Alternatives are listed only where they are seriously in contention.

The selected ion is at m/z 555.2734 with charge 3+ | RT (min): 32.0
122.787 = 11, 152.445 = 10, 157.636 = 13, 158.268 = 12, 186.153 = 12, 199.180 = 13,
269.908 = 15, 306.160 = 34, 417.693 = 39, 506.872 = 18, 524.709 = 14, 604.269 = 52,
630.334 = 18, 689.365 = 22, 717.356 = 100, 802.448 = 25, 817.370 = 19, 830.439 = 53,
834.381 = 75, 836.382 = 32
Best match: RSESSGILPNTTDMR (highly likely)
Elemental formula: C66H114N22O26S
Calculated mass: 1662.7995 Da
Cleavages seen: 4 of 14
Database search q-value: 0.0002
Protein: A-kinase anchor protein 1, mitochondrial (AKAP1, Q92667)
Protein positions: 104-118
Species: Homo sapiens
Precursor neutral mass: 1662.798 Da
Ion assignments:
mz,ion
306.160,y2
417.693,y7++
604.269,b6
717.356,b7
802.448,a8
830.439,b8
834.381,y7

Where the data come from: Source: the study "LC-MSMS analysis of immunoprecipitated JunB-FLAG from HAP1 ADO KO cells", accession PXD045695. Biological source: Homo sapiens. Proteins were proteolysed with trypsin. Fragmentation: HCD; instrument: Orbitrap Eclipse.